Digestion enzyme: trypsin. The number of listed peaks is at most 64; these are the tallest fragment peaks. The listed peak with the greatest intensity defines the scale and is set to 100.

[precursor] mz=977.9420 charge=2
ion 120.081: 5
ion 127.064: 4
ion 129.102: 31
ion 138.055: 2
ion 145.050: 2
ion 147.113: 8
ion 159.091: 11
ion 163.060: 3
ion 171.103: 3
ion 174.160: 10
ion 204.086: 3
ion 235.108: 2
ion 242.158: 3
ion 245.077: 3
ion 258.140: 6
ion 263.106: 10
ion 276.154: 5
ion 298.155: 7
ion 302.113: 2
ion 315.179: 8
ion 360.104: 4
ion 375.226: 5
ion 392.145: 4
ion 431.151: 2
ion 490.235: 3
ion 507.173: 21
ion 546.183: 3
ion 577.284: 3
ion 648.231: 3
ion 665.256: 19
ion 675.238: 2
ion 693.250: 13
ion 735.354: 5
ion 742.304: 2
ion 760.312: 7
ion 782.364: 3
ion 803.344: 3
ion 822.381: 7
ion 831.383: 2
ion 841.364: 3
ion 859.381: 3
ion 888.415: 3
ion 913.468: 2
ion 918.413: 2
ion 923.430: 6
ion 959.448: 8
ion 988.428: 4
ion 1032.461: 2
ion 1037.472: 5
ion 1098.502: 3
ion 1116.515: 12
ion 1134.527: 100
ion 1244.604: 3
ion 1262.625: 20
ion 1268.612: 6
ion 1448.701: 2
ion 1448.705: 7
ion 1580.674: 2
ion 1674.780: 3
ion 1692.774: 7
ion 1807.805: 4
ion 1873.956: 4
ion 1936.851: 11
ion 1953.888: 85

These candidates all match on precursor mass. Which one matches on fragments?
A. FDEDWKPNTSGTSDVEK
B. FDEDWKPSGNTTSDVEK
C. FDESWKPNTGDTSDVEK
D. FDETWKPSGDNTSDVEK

Which one? A, FDEDWKPNTSGTSDVEK. The number of matched b and y ions is 21 for A, 17 for B, 11 for C and 10 for D.

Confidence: near certain
Explained peaks: 120.081 immonium F, 129.102 y1-H2O, 147.113 y1, 159.091 immonium W, 235.108 a2, 245.077 internal-DE, 258.140 y2-H2O, 263.106 b2, 276.154 y2, 302.113 internal-DW, 360.104 internal-DED, 375.226 y3, 392.145 b3, 507.173 b4, 546.183 internal-DEDW, 577.284 y5, 665.256 a5, 675.238 b5-H2O, 693.250 b5, 735.354 y7, 782.364 y14^2+, 803.344 b6-H2O, 822.381 y8, 918.413 b7, 923.430 y9, 1032.461 b8, 1037.472 y10, 1116.515 y11-H2O, 1134.527 y11, 1244.604 y12-H2O, 1262.625 y12, 1448.701 y13, 1580.674 b14, 1674.780 y15-H2O, 1692.774 y15, 1807.805 y16